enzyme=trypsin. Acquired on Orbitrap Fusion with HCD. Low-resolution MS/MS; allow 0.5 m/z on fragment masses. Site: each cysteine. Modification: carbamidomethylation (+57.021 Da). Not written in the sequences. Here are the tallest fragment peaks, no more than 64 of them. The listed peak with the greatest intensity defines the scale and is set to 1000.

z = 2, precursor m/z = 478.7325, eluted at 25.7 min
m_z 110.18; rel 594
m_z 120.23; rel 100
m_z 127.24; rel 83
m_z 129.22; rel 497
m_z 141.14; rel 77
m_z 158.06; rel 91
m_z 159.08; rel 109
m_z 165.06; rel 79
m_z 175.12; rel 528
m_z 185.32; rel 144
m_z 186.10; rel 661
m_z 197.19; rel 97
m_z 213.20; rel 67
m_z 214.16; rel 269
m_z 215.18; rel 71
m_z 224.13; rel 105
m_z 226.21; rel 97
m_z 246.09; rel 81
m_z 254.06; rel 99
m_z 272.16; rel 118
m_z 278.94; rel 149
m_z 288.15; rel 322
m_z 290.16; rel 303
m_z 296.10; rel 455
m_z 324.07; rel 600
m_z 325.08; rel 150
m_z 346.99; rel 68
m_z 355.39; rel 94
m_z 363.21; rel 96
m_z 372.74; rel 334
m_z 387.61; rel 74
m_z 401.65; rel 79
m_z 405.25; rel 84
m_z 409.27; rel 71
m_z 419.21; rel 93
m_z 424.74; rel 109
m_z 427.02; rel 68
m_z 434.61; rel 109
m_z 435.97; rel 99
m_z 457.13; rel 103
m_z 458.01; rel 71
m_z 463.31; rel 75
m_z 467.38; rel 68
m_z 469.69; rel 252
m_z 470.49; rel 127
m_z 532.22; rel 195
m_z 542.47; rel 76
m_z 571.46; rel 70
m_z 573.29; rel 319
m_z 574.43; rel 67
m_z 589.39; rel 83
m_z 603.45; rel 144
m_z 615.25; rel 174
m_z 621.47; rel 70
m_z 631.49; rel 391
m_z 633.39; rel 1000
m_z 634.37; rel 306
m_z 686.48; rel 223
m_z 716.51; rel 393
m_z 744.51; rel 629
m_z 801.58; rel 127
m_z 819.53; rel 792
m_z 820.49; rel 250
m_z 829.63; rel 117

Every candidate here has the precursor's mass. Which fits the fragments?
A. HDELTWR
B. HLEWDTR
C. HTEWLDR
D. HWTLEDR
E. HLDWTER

Answer: D, HWTLEDR.

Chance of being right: 99%
Assigned peaks:
- 158.06: y1-NH3
- 159.08: Imm-W
- 175.12: y1
- 272.16: y2-H2O
- 290.16: y2
- 296.10: a2
- 324.07: b2
- 419.21: y3
- 469.69: parent-H2O(2+)
- 532.22: y4
- 615.25: y5-H2O
- 633.39: y5
- 634.37: y5 M+1
- 819.53: y6
- 820.49: y6 M+1